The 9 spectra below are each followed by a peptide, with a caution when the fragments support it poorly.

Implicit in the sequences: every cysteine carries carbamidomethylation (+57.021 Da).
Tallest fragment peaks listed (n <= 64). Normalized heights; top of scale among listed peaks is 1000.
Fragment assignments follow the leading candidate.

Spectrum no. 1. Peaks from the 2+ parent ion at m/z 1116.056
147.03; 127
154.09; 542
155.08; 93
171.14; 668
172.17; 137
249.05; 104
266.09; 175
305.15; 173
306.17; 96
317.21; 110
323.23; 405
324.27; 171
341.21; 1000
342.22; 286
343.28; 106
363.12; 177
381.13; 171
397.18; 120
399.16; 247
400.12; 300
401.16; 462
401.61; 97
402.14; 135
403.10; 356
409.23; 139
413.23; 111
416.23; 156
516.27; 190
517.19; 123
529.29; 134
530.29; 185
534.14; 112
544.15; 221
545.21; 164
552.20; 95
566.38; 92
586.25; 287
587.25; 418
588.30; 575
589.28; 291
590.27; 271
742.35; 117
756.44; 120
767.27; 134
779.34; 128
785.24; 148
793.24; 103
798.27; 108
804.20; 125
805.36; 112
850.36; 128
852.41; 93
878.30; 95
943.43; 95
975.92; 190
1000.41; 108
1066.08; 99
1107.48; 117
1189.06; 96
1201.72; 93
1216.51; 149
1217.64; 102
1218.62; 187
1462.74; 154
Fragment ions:
* 147.03 = y1 +K
* 317.21 = y3 +GL
* 416.23 = y4 +V
* 529.29 = y5 +L
* 756.44 = y7 +QV
* 266.09 = b2 +HQ
* 381.13 = b3 +D
* 544.15 = b4 +Y
* 785.24 = b7 +PGS
* 399.16 = y4-NH3
* 249.05 = b2-NH3
* 363.12 = b3-H2O
* 767.27 = b7-H2O
* 516.27 = a4
Best hit: HQDYPGSNN(deam)GSGLFQVLVGLK
ID confidence: low
Runners-up: HQDYPGSN(deam)NGSGLFQVLVGLK - very low
Observed mass: 2230.097 Da

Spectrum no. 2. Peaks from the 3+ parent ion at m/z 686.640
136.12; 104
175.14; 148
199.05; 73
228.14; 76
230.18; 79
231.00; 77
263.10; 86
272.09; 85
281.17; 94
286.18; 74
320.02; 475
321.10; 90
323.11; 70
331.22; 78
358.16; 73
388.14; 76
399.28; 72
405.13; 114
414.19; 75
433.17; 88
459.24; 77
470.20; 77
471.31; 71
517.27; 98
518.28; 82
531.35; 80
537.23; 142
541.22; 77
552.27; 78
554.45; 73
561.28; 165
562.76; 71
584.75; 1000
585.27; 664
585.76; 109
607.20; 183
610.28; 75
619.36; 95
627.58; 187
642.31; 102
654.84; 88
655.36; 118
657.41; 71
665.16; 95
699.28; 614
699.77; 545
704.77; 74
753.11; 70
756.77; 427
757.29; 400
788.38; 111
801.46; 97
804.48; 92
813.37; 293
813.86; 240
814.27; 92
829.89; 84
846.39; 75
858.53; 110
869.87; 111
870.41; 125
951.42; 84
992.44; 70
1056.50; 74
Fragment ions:
* 175.14 = y1 +R
* 331.22 = y2 +R
* 561.28 = y4 +TE
* 281.17 = y4++
* 541.22 = y8++
* 584.75 = y9++ +S
* 642.31 = y10++ +N(deam)
* 699.28 = y12++ +GG
* 756.77 = y13++ +D
* 813.37 = y14++ +I
* 870.41 = y15++ +I
* 320.02 = b3 +GDM(ox)
* 433.17 = b4 +I
* 627.58 = b12++
* 788.38 = y6-NH3
* 951.42 = y7-NH3
* 804.48 = y14-H2O++
* 405.13 = a4
* 136.12 = imm Y
Best hit: GDM(ox)IIDGGN(deam)SLYEDTERR
ID confidence: fairly high
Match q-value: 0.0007; Observed mass: 2056.898 Da

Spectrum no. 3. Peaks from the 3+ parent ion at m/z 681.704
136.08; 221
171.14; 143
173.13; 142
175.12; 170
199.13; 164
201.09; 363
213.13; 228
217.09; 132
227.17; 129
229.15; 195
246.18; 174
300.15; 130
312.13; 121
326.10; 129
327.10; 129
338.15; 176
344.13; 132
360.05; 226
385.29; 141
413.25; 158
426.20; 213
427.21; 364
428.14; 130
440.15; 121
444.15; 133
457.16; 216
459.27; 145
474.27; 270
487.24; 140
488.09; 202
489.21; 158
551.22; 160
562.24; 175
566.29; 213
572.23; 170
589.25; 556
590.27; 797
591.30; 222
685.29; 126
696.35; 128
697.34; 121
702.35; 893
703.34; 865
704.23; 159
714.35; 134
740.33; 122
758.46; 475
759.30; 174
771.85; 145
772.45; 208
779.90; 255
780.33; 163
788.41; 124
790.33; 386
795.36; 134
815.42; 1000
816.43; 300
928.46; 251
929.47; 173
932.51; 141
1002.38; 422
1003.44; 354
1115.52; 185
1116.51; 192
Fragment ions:
* 246.18 = y2 +VK
* 360.05 = y4 +GG
* 474.27 = y5 +N
* 589.25 = y6 +D
* 702.35 = y7 +I
* 815.42 = y8 +L
* 928.46 = y9 +I
* 312.13 = b3 +PIT
* 427.21 = b4 +D
* 590.27 = b5 +Y
* 790.33 = b7 +IS
* 1002.38 = b9 +PD
* 1115.52 = b10 +I
* 229.15 = y2-NH3
* 457.16 = y5-NH3
* 562.24 = a5
* 572.23 = b5-H2O or y6-NH3
* 685.29 = b6-H2O or y7-NH3
* 136.08 = imm Y
* 428.14 = b4 isotope
* 591.30 = b5 isotope
* 816.43 = y8 isotope
* 929.47 = y9 isotope
Best hit: PITDYISPDIILIDNGGVK
ID confidence: high
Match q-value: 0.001; Observed mass: 2042.090 Da

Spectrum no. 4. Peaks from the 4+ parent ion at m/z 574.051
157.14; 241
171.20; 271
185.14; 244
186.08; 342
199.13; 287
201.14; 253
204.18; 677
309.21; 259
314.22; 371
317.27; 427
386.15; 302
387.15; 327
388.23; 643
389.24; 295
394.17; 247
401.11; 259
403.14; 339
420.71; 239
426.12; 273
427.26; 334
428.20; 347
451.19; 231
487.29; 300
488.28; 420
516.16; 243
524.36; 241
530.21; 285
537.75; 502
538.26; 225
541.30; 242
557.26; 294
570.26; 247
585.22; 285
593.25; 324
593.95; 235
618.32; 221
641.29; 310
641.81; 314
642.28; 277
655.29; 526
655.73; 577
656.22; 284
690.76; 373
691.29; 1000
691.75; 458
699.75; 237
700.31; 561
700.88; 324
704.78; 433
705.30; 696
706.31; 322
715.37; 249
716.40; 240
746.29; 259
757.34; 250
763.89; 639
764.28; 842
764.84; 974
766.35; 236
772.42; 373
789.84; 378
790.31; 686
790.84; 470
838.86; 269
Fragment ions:
* 204.18 = y2 +GK
* 317.27 = y3 +I
* 388.23 = y4 +A
* 487.29 = y5 +V
* 618.32 = y6 +M
* 772.42 = y8 +GP
* 764.28 = y14++
* 185.14 = b2 +LA
* 314.22 = b3 +E
* 427.26 = b4 +L
* 655.29 = b11++
* 704.78 = b12++ +V
* 789.84 = b14++ +IG
* 157.14 = a2
* 715.37 = y7 or y13++
Best hit: LAELINLPEDYVIGPMVAIGK plus a calcium ion in place of two protons (+37.947 Da), site not determined
ID confidence: fairly high
Observed mass: 2292.175 Da

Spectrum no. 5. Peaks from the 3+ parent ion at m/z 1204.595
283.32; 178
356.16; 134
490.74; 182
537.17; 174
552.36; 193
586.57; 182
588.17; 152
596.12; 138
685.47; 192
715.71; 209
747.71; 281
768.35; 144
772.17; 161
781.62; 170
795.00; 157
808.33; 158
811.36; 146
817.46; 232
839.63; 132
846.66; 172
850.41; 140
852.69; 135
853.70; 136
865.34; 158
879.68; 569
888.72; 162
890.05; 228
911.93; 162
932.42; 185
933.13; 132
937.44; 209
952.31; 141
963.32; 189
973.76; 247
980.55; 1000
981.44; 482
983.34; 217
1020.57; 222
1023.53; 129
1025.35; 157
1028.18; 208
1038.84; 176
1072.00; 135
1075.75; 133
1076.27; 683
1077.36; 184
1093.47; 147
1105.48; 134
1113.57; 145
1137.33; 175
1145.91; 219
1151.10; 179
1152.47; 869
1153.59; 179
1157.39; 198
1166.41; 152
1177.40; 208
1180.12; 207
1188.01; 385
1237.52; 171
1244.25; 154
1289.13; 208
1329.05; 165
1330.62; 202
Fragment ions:
* 685.47 = y7
* 980.55 = y10 +PPT
* 1093.47 = y11 +L
* 1076.27 = y20++
* 768.35 = y8-H2O
* 588.17 = y6 or b10++
* 981.44 = y10 isotope
Best hit: DKPLTYSQIETPSPYNTYM(ox)NTGLPPTPISSPGK picked at isotope +1
ID confidence: low
Observed mass: 3610.763 Da (M+1 peak)

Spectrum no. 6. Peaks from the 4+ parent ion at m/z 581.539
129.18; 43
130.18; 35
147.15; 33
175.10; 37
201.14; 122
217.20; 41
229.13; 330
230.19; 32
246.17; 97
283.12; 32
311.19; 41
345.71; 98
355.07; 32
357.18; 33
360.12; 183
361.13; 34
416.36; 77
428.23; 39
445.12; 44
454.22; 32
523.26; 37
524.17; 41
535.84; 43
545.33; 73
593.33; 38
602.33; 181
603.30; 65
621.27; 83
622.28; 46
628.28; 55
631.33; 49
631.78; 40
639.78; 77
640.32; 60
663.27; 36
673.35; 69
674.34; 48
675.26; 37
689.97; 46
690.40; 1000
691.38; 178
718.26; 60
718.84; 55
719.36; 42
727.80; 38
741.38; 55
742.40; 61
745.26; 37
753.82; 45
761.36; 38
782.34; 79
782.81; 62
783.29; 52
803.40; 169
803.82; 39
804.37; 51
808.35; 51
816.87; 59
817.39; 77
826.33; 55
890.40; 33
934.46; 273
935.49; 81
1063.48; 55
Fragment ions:
* 147.15 = y1 +K
* 246.17 = y2 +V
* 416.36 = y4 +GL
* 545.33 = y5 +E
* 602.33 = y6 +G
* 673.35 = y7 +A
* 817.39 = y9 +GS
* 523.26 = y11++ +VE
* 663.27 = y13++ +LE(ca)
* 628.28 = b5
* 741.38 = b6 +L
* 639.78 = b10++
* 753.82 = b12++ +VE
* 782.34 = b13++ +G
* 229.13 = y2-NH3
* 742.40 = y8-H2O
* 603.30 = y6 isotope
Best hit: KLQEELEQLEVEGSAGEGLVK with a calcium ion in place of two protons (+37.947 Da); the site is not settled
ID confidence: fairly high
Observed mass: 2322.127 Da

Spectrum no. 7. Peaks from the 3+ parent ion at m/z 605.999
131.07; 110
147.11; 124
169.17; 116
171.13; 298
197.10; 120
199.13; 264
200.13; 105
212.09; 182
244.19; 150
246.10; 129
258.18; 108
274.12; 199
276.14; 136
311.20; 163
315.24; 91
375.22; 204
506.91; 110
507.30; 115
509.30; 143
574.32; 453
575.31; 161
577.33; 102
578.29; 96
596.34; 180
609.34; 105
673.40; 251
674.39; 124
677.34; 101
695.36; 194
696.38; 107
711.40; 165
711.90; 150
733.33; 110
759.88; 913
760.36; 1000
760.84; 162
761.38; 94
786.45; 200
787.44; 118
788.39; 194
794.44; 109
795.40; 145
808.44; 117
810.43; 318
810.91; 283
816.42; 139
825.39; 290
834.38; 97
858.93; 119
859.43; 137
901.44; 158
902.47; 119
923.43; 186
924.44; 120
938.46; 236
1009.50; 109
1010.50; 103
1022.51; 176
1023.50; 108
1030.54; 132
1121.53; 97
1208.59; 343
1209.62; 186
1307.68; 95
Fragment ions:
* 147.11 = y1 +K
* 276.14 = y2 +E
* 375.22 = y3 +V
* 574.32 = y5 +AQ
* 673.40 = y6 +V
* 786.45 = y7 +L
* 923.43 = y8 +D(na)
* 1022.51 = y9 +V
* 1121.53 = y10 +V
* 1208.59 = y11 +S
* 1307.68 = y12 +V
* 711.40 = y13++ +N
* 760.36 = y14++ +P
* 810.43 = y15++ +T
* 859.43 = y16++ +P
* 197.10 = b2 +VP
* 509.30 = b5 +TPN
* 695.36 = b7 +VS
* 794.44 = b8 +V
* 1030.54 = b10 +VD(na)
* 258.18 = y2-H2O
* 677.34 = b7-H2O
* 506.91 = b10-H2O++
* 169.17 = a2
* 575.31 = y5 isotope
* 674.39 = y6 isotope
* 696.38 = b7 isotope
* 787.44 = y7 isotope
* 924.44 = y8 isotope
* 1023.50 = y9 isotope
* 1209.62 = y11 isotope
Best hit: VPTPNVSVVDLVAQVEK + a sodium ion in place of a proton (+21.982 Da) (site open)
ID confidence: fairly high
Observed mass: 1814.975 Da

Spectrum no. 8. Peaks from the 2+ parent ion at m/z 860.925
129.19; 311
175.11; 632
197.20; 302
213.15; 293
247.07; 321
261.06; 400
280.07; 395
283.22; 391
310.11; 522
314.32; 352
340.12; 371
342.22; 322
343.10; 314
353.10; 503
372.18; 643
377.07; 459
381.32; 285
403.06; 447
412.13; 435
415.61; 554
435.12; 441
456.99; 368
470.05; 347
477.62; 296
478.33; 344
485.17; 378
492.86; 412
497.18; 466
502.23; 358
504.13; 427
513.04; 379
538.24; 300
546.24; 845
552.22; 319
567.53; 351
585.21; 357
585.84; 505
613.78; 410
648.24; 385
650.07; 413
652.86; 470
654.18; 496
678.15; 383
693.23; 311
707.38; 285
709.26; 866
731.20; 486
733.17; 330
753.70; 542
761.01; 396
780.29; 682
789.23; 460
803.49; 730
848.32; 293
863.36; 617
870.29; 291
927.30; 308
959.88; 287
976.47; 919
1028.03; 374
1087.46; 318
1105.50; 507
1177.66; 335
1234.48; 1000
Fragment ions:
* 504.13 = y4
* 848.32 = y7 +SKE
* 976.47 = y8 +Q
* 1105.50 = y9 +E
* 1234.48 = y10 +E
* 1087.46 = b10
Best hit: GLEEGEEQSKEMLIK picked at isotope +1
ID confidence: low
Observed mass: 1719.835 Da (M+1 peak)

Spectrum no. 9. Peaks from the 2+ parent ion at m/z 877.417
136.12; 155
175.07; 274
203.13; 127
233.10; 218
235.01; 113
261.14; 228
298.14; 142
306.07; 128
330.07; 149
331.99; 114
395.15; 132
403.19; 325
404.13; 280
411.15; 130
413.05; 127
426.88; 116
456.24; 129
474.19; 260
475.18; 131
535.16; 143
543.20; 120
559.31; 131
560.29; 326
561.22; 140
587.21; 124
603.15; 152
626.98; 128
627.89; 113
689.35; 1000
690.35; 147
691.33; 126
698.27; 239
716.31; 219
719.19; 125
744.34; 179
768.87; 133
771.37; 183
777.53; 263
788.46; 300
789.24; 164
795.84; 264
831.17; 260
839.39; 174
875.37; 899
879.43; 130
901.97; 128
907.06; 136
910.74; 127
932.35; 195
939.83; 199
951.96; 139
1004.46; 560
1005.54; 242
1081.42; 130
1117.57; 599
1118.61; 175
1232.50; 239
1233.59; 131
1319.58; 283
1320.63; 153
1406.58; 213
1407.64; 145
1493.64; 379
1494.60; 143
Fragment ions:
* 175.07 = y1 +R
* 560.29 = y5
* 689.35 = y6 +Q(deam)
* 788.46 = y7 +V
* 875.37 = y8 +S
* 1004.46 = y9 +E
* 1117.57 = y10 +L
* 559.31 = y10++
* 1232.50 = y11 +D
* 1319.58 = y12 +S
* 1406.58 = y13 +S
* 1493.64 = y14 +S
* 795.84 = y15++ +P
* 261.14 = b2 +YP
* 879.43 = b8
* 543.20 = y5-NH3
* 771.37 = y7-NH3
* 330.07 = b3-H2O
* 233.10 = a2
* 561.22 = y5 isotope
* 690.35 = y6 isotope
* 1005.54 = y9 isotope
* 1118.61 = y10 isotope
* 1233.59 = y11 isotope
* 1320.63 = y12 isotope
* 1407.64 = y13 isotope
* 1494.60 = y14 isotope
Best hit: YPSSSDLESVQ(deam)GSLQR
ID confidence: low
Runners-up: YPSSSDLESVQGSLQ(deam)R - low
Observed mass: 1752.819 Da

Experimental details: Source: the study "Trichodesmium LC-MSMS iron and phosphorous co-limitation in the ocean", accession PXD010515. Sample organism: Trichodesmium erythraeum IMS101. Sample conditions: strain: IMS101. Proteins were subjected to digestion with trypsin. Measured on Orbitrap Fusion. Low-resolution MS/MS; allow 0.5 m/z on fragment masses.